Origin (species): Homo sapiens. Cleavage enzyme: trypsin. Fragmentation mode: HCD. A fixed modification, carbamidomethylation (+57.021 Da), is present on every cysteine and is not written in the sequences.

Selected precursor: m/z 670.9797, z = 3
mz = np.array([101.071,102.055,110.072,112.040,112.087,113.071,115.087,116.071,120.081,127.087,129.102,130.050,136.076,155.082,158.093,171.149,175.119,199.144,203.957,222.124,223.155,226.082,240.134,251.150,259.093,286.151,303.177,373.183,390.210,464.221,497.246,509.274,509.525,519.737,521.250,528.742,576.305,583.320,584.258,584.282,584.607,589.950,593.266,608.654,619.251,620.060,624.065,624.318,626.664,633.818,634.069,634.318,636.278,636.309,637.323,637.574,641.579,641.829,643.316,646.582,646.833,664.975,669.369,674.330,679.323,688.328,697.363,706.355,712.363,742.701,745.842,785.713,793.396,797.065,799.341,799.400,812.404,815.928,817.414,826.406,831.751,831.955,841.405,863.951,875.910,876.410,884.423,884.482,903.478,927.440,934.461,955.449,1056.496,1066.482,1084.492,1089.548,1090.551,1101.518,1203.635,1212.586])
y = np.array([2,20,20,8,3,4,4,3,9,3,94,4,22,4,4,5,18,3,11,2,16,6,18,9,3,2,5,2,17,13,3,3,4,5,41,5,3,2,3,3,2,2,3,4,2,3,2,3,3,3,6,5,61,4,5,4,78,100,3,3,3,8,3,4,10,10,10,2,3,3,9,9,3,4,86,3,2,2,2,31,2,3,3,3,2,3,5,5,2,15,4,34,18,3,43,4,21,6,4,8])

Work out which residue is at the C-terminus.
Arginine (R)

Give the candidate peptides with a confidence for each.
[+42.0106]-SNPRSLEEEKYDMSGAR
Certainty: 99%
Other contenders: nothing close

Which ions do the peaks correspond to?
[(175.12, "y1"), (303.18, "y3"), (390.21, "y4"), (521.25, "y5"), (636.28, "y6"), (799.34, "y7"), (927.44, "y8"), (464.22, "y8^2"), (528.74, "y9^2"), (593.27, "y10^2"), (884.42, "y15^2"), (589.95, "y15^3"), (130.05, "b1"), (497.25, "b4"), (584.28, "b5"), (697.36, "b6"), (826.41, "b7"), (955.45, "b8"), (1084.49, "b9"), (1212.59, "b10"), (688.33, "b11^2"), (745.84, "b12^2"), (158.09, "y1-17"), (286.15, "y3-17"), (373.18, "y4-17"), (619.25, "y6-17"), (519.74, "y9-18^2"), (584.26, "y10-18^2"), (875.91, "y15-17^2"), (226.08, "b2-18"), (1066.48, "b9-18"), (679.32, "b11-18^2"), (102.06, "a1"), (669.37, "a6"), (1056.50, "a9"), (664.98, "precursor-18^3"), (259.09, "int. EE"), (583.32, "int. PRSLE"), (712.36, "int. PRSLEE"), (112.09, "R-17 immonium"), (136.08, "Y immonium"), (876.41, "y15-17^2 isotope")]